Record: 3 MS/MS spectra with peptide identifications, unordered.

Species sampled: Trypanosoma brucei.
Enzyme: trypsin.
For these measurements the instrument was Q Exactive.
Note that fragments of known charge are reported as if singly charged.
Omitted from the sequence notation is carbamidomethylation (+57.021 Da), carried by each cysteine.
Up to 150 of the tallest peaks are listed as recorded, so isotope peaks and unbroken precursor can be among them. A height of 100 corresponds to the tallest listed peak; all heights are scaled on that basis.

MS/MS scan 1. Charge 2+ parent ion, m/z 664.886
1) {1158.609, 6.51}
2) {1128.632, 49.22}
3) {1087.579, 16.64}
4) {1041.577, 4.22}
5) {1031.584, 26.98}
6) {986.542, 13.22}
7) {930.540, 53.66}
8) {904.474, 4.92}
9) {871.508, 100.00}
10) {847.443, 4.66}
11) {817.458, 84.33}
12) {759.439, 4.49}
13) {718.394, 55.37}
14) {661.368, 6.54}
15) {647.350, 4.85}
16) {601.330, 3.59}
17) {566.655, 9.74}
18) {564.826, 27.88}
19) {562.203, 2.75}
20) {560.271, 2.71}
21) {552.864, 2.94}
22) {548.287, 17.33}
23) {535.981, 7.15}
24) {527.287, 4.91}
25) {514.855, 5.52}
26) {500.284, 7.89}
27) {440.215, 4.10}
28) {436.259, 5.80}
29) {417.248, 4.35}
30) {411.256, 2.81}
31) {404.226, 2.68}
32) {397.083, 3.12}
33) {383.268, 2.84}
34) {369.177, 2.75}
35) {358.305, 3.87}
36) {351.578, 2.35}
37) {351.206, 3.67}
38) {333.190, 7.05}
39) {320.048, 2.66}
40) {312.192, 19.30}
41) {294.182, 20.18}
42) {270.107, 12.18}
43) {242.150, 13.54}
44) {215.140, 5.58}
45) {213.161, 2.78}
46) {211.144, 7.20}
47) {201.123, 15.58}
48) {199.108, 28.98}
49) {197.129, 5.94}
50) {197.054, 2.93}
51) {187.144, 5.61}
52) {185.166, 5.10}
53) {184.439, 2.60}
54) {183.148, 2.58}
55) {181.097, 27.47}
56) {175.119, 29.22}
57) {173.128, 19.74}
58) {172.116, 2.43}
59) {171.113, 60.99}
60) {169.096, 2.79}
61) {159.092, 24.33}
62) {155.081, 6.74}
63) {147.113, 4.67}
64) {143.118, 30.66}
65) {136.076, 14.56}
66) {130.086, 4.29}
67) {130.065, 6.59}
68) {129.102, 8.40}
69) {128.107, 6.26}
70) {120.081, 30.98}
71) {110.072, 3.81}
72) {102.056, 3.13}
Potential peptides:
1. VTPTIVAELVMR	very strong
Monoisotopic mass: 1327.7534 Da
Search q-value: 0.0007
Taxon: Trypanosoma brucei
Residues the ladder does not order: V1-T2, E8-M11
Fragment ions:
- imm E, 102.056
- a2, 173.128
- y1, 175.119
- b2, 201.123
- int(PTI-H2O), 294.182
- int(PTI), 312.192
- int(PTIV), 411.256
- y10²⁺, 564.826
- y5, 647.350
- y6, 718.394
- y7, 817.458
- y8, 930.540
- y9, 1031.584
- y10, 1128.632

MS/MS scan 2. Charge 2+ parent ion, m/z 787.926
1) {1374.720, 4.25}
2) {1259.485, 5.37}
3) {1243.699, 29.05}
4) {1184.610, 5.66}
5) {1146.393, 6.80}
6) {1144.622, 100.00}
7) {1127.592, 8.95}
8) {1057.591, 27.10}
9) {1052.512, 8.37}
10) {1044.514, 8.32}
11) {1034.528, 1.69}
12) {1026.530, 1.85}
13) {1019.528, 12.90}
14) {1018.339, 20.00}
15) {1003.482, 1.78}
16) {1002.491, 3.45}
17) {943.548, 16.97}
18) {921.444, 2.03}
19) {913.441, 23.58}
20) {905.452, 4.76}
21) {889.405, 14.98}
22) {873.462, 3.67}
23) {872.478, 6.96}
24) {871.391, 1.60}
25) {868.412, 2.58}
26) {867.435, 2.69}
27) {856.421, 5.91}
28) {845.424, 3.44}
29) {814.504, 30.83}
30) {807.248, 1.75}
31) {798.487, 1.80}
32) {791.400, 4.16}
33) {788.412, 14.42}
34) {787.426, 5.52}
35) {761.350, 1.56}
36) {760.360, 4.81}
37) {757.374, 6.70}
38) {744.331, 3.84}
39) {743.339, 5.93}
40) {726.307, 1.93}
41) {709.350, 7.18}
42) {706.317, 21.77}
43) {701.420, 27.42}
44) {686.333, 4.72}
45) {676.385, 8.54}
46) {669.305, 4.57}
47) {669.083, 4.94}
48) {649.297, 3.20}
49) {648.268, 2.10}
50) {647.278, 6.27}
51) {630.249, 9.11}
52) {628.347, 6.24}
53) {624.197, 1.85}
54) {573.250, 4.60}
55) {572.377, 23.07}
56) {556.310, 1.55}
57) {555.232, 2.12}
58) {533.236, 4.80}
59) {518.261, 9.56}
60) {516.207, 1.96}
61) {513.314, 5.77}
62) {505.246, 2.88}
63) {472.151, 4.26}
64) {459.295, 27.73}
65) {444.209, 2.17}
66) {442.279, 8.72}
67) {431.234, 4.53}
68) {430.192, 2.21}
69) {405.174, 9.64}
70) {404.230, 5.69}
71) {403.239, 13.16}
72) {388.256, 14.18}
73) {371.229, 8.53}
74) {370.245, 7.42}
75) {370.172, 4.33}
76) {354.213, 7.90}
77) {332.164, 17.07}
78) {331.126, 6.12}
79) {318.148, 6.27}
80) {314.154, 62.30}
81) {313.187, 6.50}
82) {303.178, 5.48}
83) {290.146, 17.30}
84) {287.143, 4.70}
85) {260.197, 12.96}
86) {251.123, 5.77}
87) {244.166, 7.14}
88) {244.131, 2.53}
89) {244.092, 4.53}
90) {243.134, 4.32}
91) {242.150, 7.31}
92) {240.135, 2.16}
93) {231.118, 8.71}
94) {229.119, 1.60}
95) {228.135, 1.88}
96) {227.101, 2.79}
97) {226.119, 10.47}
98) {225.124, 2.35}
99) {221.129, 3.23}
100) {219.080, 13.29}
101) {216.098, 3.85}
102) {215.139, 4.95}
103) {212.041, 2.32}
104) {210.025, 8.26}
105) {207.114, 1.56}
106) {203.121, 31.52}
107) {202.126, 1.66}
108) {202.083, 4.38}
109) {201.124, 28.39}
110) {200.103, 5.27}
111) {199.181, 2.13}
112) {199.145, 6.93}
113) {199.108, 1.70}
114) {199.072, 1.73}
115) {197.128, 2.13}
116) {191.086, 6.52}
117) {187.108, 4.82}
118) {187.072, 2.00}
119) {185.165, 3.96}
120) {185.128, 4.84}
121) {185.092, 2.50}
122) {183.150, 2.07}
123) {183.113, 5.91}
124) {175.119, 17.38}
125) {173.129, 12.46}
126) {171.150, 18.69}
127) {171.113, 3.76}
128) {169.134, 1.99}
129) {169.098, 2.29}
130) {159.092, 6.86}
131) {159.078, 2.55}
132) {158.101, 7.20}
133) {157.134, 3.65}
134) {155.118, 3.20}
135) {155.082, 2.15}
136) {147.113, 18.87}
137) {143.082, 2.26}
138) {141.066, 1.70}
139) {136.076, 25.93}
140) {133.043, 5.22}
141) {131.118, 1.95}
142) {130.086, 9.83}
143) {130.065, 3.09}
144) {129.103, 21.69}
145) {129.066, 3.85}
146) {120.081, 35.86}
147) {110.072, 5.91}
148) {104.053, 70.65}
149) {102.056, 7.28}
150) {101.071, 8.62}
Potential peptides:
1. LSMVSNELELAQIK	very strong
Monoisotopic mass: 1573.8385 Da
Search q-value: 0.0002
Taxon: Trypanosoma brucei
Residues the ladder does not order: L1-S2
Fragment ions:
- imm Q, 101.071
- imm E, 102.056
- imm M, 104.053
- y1-H2O, 129.103
- y1-NH3, 130.086
- y1, 147.113
- int(LA-CO), 157.134
- int(VS-H2O), 169.098
- a2, 173.129
- b2-H2O, 183.113
- int(LA), 185.128
- int(VS), 187.108
- int(SM-CO), 191.086
- int(AQ), 200.103
- b2, 201.124
- int(SN), 202.083
- b2 13C, 202.126
- int(MV-CO), 203.121
- int(EL-CO), 215.139
- int(NE-CO), 216.098
- int(SM), 219.080
- int(EL-H2O), 225.124
- int(MV), 231.118
- int(QI), 242.150
- int(EL), 243.134
- int(NE), 244.092
- y2, 260.197
- int(LAQ), 313.187
- b3-H2O, 314.154
- int(SMV), 318.148
- int(SNE), 331.126
- b3, 332.164
- y3-H2O, 370.245
- y3-NH3, 371.229
- y3, 388.256
- a4, 403.239
- int(VSNE), 430.192
- b4, 431.234
- int(SNEL), 444.209
- y4, 459.295
- b5, 518.261
- y5, 572.377
- y6, 701.420
- b7-H2O, 743.339
- b7-NH3, 744.331
- b7, 761.350
- y7, 814.504
- b8-H2O, 856.421
- y8, 943.548
- b9, 1003.482
- y9, 1057.591
- y10-NH3, 1127.592
- y10, 1144.622
- y11, 1243.699
- y12, 1374.720

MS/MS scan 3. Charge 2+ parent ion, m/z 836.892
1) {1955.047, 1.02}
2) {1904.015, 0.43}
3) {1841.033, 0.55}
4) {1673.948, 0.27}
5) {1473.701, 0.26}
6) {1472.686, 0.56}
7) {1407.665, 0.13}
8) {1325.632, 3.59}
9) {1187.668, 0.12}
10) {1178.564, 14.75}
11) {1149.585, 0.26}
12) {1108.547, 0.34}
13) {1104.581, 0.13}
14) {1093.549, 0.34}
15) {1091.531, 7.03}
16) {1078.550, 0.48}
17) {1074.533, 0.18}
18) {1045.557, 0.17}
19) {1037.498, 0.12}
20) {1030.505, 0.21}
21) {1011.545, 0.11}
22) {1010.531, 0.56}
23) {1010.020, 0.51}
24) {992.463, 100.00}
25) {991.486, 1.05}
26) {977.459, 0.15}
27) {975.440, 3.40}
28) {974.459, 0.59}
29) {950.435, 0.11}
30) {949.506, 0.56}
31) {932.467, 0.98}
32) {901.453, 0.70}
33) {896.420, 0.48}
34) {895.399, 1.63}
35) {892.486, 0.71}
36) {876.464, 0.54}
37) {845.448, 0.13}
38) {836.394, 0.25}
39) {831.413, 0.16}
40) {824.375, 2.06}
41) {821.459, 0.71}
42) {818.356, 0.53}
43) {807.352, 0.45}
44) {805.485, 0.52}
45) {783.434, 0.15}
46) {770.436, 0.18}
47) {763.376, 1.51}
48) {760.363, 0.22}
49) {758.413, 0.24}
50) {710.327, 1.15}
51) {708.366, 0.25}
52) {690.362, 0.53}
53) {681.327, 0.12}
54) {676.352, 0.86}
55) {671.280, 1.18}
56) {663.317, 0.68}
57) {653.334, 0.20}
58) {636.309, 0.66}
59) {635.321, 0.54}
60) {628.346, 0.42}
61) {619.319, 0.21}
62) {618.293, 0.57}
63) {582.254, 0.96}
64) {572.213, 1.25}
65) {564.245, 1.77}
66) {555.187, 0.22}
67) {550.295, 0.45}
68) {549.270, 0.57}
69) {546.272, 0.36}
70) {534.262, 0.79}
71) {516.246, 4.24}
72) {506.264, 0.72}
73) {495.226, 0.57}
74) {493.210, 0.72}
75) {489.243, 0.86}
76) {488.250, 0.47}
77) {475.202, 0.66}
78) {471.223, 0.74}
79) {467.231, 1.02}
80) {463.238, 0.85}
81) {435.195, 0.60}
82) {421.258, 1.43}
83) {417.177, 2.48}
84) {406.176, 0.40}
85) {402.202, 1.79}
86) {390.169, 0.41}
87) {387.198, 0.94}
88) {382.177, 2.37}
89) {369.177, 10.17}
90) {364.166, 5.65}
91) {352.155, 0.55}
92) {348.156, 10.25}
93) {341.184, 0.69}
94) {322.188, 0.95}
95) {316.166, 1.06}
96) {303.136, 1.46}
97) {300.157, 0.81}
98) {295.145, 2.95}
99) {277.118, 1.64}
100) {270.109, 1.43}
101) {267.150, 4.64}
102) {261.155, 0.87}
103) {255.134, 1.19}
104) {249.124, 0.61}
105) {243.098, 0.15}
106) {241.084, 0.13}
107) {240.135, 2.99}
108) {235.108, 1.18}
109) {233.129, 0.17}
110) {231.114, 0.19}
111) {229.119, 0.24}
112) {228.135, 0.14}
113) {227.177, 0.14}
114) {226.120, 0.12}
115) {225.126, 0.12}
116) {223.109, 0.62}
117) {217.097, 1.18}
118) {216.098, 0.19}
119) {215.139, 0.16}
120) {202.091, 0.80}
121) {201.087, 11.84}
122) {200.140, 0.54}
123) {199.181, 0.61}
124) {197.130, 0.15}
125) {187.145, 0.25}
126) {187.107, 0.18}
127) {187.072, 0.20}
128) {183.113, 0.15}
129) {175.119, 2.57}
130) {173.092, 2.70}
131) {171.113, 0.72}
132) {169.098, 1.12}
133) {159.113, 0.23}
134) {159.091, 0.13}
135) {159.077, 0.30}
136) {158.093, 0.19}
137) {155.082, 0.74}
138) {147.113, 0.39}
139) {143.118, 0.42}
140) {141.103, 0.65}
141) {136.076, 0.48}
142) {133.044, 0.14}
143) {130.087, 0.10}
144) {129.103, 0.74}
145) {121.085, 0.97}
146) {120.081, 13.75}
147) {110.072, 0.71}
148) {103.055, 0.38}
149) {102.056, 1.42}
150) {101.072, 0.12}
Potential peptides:
1. AEFFSVPANCEVFR	very strong
Monoisotopic mass: 1671.7715 Da
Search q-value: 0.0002
Taxon: Trypanosoma brucei
Residues the ladder does not order: A1-E2, P7-A8
Fragment ions:
- imm E, 102.056
- imm F, 120.081
- imm F 13C, 121.085
- imm C(cam), 133.044
- int(PA-CO), 141.103
- y1-NH3, 158.093
- int(SV-CO), 159.113
- int(PA), 169.098
- a2, 173.092
- y1, 175.119
- int(SV), 187.107
- int(VP), 197.130
- b2, 201.087
- b2 13C, 202.091
- int(FS-H2O), 217.097
- int(EV), 229.119
- int(FS), 235.108
- int(EF-CO), 249.124
- int(FF-CO), 267.150
- int(EF), 277.118
- int(FF), 295.145
- y2, 322.188
- b3, 348.156
- int(FFS-H2O), 364.166
- int(FFS), 382.177
- y3, 421.258
- a4, 467.231
- b4, 495.226
- y9²⁺, 546.272
- y4, 550.295
- b5-H2O, 564.245
- int(PANCE), 572.213
- b5, 582.254
- a6, 653.334
- y11²⁺, 663.317
- int(PANCEV), 671.280
- b6, 681.327
- y5, 710.327
- b7-H2O, 760.363
- y6-NH3, 807.352
- y6, 824.375
- b8-H2O, 831.413
- y8-H2O, 974.459
- y8-NH3, 975.440
- y8, 992.463
- y9, 1091.531
- y10, 1178.564
- y11, 1325.632